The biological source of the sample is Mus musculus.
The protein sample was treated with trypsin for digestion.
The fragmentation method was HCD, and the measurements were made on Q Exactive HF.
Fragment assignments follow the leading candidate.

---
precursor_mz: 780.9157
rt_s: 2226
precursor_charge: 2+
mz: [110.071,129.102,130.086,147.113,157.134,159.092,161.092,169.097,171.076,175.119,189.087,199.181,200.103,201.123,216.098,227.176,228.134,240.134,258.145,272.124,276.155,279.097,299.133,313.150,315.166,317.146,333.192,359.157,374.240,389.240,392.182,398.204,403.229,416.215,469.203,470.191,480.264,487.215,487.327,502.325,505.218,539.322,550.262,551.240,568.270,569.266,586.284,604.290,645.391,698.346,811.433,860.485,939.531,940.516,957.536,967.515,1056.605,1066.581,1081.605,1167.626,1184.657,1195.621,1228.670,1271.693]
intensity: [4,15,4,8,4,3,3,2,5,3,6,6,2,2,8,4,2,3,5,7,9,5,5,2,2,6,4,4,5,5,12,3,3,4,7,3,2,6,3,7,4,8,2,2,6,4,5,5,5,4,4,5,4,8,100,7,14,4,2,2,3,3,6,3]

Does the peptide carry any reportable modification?
No modification to report.

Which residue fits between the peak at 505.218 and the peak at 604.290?
The gap is 99.072, which matches valine (V), residue mass 99.068.

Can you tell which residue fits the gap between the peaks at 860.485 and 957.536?
That is a gap of 97.051, so it matches proline (P) (residue mass 97.053).

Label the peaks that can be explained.
* 129.102 = y1-H2O
* 130.086 = y1-NH3
* 147.113 = y1
* 161.092 = a2
* 171.076 = b2-H2O
* 189.087 = b2
* 216.098 = int SQ
* 228.134 = int QV
* 272.124 = b3-H2O
* 299.133 = int TSQ-H2O
* 313.150 = int PSQ
* 315.166 = int SQV
* 317.146 = int TSQ
* 359.157 = b4-H2O
* 374.240 = y3
* 416.215 = int TSQV
* 487.215 = b5-H2O
* 487.327 = y4
* 505.218 = b5
* 586.284 = b6-H2O
* 604.290 = b6
* 645.391 = y6
* 860.485 = y8
* 939.531 = y9-H2O
* 940.516 = y9-NH3
* 957.536 = y9
* 1056.605 = y10
* 1167.626 = y11-NH3
* 1184.657 = y11
* 1271.693 = y12

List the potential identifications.
TSTSQVPSQGTLNLK (prob. 99%)

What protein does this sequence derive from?
Nascent polypeptide-associated complex subunit alpha, muscle-specific form (Naca, P70670), residues 179 to 193.

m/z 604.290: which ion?
m/z 604.290 represents b6, namely the first 6 residues (TSTSQV), charge 1+.

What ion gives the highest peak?
mz=957.536; ion=y9; description=the last 9 residues (PSQGTLNLK), charge 1+